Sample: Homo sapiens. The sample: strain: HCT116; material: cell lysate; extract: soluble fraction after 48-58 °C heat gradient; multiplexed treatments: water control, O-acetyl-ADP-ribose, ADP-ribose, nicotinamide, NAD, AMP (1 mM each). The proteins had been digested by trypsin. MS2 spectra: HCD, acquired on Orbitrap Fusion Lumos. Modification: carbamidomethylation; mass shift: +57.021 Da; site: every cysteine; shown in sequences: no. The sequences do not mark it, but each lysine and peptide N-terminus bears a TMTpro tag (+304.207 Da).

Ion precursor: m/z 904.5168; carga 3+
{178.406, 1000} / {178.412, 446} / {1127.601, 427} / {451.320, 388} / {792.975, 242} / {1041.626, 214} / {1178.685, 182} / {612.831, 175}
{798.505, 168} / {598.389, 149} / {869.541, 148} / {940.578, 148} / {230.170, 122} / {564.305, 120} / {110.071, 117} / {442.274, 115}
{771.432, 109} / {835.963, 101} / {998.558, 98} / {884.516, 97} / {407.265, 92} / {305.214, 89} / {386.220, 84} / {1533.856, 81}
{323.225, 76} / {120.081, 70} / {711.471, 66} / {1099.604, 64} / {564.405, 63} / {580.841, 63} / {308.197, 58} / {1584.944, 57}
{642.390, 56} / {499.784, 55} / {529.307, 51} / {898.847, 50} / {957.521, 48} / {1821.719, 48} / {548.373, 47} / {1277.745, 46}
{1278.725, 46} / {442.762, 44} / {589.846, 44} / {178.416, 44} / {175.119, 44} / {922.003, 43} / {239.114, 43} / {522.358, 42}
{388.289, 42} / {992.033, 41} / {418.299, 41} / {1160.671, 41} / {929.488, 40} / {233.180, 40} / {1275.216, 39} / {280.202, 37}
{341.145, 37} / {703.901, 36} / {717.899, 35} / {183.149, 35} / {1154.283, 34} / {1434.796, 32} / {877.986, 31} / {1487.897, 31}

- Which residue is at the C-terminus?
  Lysine, written K.

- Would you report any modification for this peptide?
  None to report.

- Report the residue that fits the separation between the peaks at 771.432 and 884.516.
  Observed 113.084, residue mass 113.084, matched to leucine or isoleucine (L/I).

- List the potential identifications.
  HSIELNEPPLVHTAASLFK
Est. probability: 0.99

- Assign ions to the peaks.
  imm. H 110.071, imm. F 120.081, internal HT 239.114, tag ion 305.214, internal PPL 308.197, internal NEP 341.145, b4++ 386.220, internal PPLV 407.265, b1 442.274, b5++ 442.762, y1 451.320, b6++ 499.784, b2 529.307, b7++ 564.305, y8-H2O++ 580.841, y8++ 589.846, y2 598.389, b8++ 612.831, b3 642.390, y3 711.471, b10++ 717.899, b4 771.432, y12++ 792.975, y4 798.505, b12++ 835.963, y5 869.541, b5 884.516, prec-NH3+++ 898.847, b14++ 922.003, y6 940.578, b15++ 957.521, b16-H2O++ 992.033, b6 998.558, y7 1041.626, a7 1099.604, b7 1127.601, y8-H2O 1160.671, y8 1178.685, y9 1277.745, b10 1434.796, y11 1487.897, b11 1533.856, y12 1584.944